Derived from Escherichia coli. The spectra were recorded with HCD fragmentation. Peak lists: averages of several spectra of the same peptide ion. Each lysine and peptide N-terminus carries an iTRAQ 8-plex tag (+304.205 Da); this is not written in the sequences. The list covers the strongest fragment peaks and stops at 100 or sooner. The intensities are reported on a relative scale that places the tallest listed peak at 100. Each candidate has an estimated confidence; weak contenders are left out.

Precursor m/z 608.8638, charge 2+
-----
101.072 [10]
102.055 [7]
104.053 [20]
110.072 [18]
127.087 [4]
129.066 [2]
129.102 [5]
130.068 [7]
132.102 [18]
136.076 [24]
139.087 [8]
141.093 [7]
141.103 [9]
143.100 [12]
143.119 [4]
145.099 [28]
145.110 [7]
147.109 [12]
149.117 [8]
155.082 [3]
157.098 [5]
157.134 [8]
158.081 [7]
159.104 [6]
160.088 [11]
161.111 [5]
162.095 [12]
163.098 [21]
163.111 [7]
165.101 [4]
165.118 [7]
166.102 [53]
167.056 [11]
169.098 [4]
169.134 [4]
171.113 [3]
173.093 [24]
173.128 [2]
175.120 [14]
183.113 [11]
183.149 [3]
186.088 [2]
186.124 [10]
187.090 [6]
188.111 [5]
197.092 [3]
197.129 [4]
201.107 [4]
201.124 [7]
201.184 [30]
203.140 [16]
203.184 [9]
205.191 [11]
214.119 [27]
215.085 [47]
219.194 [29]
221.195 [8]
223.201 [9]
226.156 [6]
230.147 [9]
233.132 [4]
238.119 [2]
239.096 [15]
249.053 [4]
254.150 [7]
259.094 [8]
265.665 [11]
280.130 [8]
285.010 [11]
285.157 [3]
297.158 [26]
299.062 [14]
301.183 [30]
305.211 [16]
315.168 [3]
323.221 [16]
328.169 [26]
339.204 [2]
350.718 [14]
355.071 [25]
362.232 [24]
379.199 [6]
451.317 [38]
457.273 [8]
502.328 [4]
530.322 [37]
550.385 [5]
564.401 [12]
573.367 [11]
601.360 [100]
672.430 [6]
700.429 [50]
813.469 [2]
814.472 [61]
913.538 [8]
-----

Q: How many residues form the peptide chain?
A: It has 10 residues.

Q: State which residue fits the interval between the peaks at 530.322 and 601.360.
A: Peak-to-peak difference 71.038; matches alanine (A), residue mass 71.037.

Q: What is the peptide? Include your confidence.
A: GPAAVNVTAI
Confidence in the match: confident

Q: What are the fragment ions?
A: y1 = 132.102 | y2 = 203.140 | int AVN = 285.157 | int NVT-H2O = 297.158 | intact tag = 305.211 | int NVT = 315.168 | int PAAV = 339.204 | b1 = 362.232 | a3 = 502.328 | b3 = 530.322 | a4 = 573.367 | b4 = 601.360 | a5 = 672.430 | b5 = 700.429 | b6 = 814.472 | b7 = 913.538

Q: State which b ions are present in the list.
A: b1, b3, b4, b5, b6 and b7.

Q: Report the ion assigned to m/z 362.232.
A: m/z 362.232 is assigned as b1, that is, the first residue (G), charge 1+.

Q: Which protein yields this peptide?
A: Cold shock-like protein CspC (cspC, P0A9Y6), residues 60 to 69.

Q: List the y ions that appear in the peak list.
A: y1 and y2.